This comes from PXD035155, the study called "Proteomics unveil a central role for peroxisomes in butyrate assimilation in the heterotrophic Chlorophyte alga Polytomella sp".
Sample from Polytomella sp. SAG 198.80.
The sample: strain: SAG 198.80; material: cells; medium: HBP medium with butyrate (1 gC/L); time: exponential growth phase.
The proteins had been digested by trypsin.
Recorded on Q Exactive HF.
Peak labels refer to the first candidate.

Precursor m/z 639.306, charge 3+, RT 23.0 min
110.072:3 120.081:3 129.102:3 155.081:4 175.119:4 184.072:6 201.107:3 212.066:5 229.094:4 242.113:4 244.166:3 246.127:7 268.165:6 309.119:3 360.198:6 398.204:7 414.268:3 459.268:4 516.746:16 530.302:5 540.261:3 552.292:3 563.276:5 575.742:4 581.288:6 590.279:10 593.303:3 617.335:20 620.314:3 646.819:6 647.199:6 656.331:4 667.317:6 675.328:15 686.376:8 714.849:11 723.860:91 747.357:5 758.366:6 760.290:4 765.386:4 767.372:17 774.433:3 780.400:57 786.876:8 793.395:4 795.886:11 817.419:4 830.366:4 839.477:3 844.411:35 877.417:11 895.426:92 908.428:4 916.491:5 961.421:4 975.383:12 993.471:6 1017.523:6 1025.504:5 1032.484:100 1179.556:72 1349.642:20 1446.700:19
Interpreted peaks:
m/z 175.12: y1 +R
m/z 360.20: y3 +AN
m/z 459.27: y4 +V
m/z 530.30: y5 +A
m/z 617.34: y6 +S
m/z 780.40: y7 +Y
m/z 895.43: y8 +D
m/z 1032.48: y9 +H
m/z 516.75: y9²⁺
m/z 1179.56: y10 +F
m/z 590.28: y10²⁺
m/z 646.82: y11²⁺ +L
m/z 1349.64: y12 +G
m/z 675.33: y12²⁺
m/z 1446.70: y13 +P
m/z 723.86: y13²⁺
m/z 767.37: y14²⁺ +S
m/z 795.89: y15²⁺ +G
m/z 844.41: y16²⁺ +P
m/z 563.28: y16³⁺
m/z 229.09: b2 +NN
m/z 877.42: y8-H2O
m/z 714.85: y13-H2O²⁺
m/z 758.37: y14-H2O²⁺
m/z 786.88: y15-H2O²⁺
m/z 212.07: b2-NH3
m/z 309.12: b3-NH3
m/z 155.08: int(PG)
m/z 242.11: int(PGS)
m/z 268.17: int(PGL)
m/z 552.29: int(PGLFH)
m/z 667.32: int(PGLFHD)
m/z 110.07: immonium H
m/z 120.08: immonium F
Sequence: NNPGSPGLFHDYSAVANR (confidence 0.99)
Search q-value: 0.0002; Source protein: Acyl-[acyl-carrier-protein] desaturase (PPAR00522_LOCUS7100, A0A7S0UXQ4); Order taken from the database: A16-N17